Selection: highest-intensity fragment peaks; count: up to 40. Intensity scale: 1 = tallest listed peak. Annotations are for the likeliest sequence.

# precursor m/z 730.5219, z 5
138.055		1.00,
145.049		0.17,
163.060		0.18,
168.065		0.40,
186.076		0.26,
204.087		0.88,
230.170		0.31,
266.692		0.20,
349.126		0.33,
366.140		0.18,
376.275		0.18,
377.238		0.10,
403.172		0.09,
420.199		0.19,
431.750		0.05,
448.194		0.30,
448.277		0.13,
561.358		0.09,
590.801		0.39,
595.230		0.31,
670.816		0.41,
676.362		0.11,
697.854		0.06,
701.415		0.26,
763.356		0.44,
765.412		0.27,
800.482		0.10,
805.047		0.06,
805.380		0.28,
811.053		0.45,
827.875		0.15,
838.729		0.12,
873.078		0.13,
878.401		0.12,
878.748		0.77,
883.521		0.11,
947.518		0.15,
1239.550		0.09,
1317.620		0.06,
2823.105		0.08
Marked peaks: 138.055 = HexNAc fragment oxonium; 168.065 = HexNAc-2H2O oxonium; 186.076 = HexNAc-H2O oxonium; 204.087 = HexNAc oxonium; 230.170 = cleaved tag; 266.692 = y2 2+; 366.140 = HexHexNAc oxonium; 376.275 = y1; 377.238 = b1; 431.750 = y5 2+; 448.277 = b2; 590.801 = y8 2+; 670.816 = y9 2+; 676.362 = b4; 763.356 = y11 2+; 811.053 = Y0 3+; 827.875 = y12 2+; 878.401 = y13 2+; 878.748 = Y1 3+; 1317.620 = Y1 2+
ID: (+229.16)-FAN(+1216.42)NTEGQC(+57.02)GTC(+57.02)TNDRK(+229.16) with an M+1 precursor
Confidence: probable
Mods: a TMT 6/10/11-plex tag on the N-terminus, an N-glycan of composition HexNAc2Hex5 on N3, carbamidomethylation on C9, carbamidomethylation on C12 and a TMT 6/10/11-plex tag on K17 | Bonds covered: 10 of 16 | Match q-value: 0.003 | Protein: Mucin-5AC (MUC5AC, P98088) | Position in protein: 5055-5071 | Protein's organism: Homo sapiens | Residues whose order the peaks leave open: G7-Q8, G10-C12, T13-D15

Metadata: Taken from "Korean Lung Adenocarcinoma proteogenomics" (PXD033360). The specimen is from Homo sapiens. Sample conditions: material: lung tissue; clinical group: never-smoker lung adenocarcinoma without EGFR or ALK alteration; extract: tryptic peptides, high-pH reversed-phase fraction, global proteome; fraction: 6. Digested with trypsin. Setup: Q Exactive, HCD.